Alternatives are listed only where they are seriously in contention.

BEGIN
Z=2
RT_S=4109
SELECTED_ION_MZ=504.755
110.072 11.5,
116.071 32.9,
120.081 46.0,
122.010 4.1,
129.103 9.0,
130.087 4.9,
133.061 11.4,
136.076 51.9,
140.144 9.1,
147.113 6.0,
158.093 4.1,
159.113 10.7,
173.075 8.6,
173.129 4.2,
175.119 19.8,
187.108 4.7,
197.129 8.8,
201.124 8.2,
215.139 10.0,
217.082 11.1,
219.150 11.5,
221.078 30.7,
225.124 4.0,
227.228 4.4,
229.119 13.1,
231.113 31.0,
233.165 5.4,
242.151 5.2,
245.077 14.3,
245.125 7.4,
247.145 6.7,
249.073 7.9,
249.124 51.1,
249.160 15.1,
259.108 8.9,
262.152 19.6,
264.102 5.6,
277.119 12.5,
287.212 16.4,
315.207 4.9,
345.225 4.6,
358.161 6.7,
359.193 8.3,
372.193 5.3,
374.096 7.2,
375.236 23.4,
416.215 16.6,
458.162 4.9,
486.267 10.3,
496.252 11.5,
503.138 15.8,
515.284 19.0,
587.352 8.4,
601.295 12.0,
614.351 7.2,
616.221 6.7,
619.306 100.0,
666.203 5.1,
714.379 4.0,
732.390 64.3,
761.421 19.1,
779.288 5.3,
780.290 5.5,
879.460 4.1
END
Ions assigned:
y1 +R	175.119
y2 +S	262.152
y3 +I	375.236
y5 +DE	619.306
y6 +L	732.390
y7 +F	879.460
b2 +EF	277.119
y1-NH3	158.093
y2-NH3	245.125
y4-H2O	486.267
y5-H2O	601.295
y6-H2O	714.379
b2-H2O	259.108
b3-H2O	372.193
a2	249.124
int. IS-CO	173.129
int. IS	201.124
int. DE-CO	217.082
int. LD	229.119
int. DE	245.077
int. LDE	358.161
immonium F	120.081
Likeliest peptide: EFLDEISR - 99%
Modifications: none
Bond coverage: 6 of 7
Source protein: Tudor domain-containing protein 7A (tdrd7a, A6NAF9)
Taxon: Danio rerio

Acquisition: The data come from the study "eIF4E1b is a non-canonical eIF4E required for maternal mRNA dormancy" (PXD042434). The sample material stems from Danio rerio. Peptides were produced with trypsin as the protease. MS/MS fragmentation: HCD.